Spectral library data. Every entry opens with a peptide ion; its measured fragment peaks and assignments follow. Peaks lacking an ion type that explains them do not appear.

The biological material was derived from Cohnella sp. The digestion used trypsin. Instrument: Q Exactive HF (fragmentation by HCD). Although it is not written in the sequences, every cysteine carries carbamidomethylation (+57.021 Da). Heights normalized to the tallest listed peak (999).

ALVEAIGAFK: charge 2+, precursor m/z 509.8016
102.055 58 immonium E
120.081 146 immonium F
129.102 217 y1-H2O
130.087 157 y1-NH3
147.113 142 y1
157.134 999 a2
185.129 758 b2
242.151 44 int(AIG)
284.197 112 b3
294.182 120 y2
300.155 91 int(VEA)
422.240 223 y4
535.321 147 y5
606.361 383 y6
717.391 94 y7-H2O
735.403 568 y7
834.473 612 y8
Posterior probability: 99%

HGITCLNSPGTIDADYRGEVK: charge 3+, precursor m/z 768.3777
110.072 818 immonium H
129.103 584 y1-H2O
130.086 562 y1-NH3
147.113 999 y1
195.088 971 b2
228.135 405 int(LN)
246.183 992 y2
290.163 344 b3-H2O
308.171 345 b3
569.253 381 b5
633.820 348 y11^2+
682.333 444 b6
710.859 923 y13^2+
762.375 607 prec-H2O^3+
796.365 626 b7
883.408 742 b8
937.476 523 y8
998.494 413 y18^2+
1029.477 453 b19^2+
1029.971 672 b19^2+ 13C
1052.504 726 y9
1165.568 395 y10
1420.694 444 y13
Posterior probability: 99%

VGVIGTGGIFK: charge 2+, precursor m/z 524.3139
120.081 86 immonium F
129.102 185 a2
130.087 40 y1-NH3
147.113 94 y1
157.097 332 b2
185.165 200 int(VI-CO)
213.160 68 int(VI)
256.166 600 b3
270.180 32 int(GVI)
273.121 34 int(GTGG)
294.182 225 y2
387.730 45 y8-H2O^2+
396.736 33 y8^2+
521.309 102 y5
622.357 132 y6
661.367 125 y7-H2O
679.378 999 y7
774.452 71 y8-H2O
775.442 43 y8-NH3
792.462 713 y8
891.534 79 y9
948.552 289 y10
Posterior probability: 99%

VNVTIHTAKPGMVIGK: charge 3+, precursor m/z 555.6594
110.072 355 immonium H
129.103 721 y1-H2O
130.087 207 y1-NH3
147.113 533 y1
186.124 318 a2
197.093 207 b2-NH3
204.135 268 y2
214.119 999 b2
317.220 127 y3
351.207 172 y7^2+
569.824 324 y11^2+
676.891 401 y13^2+
701.405 420 y7
726.428 544 y14^2+
783.439 775 y15^2+
1001.586 155 y10
Posterior probability: 99%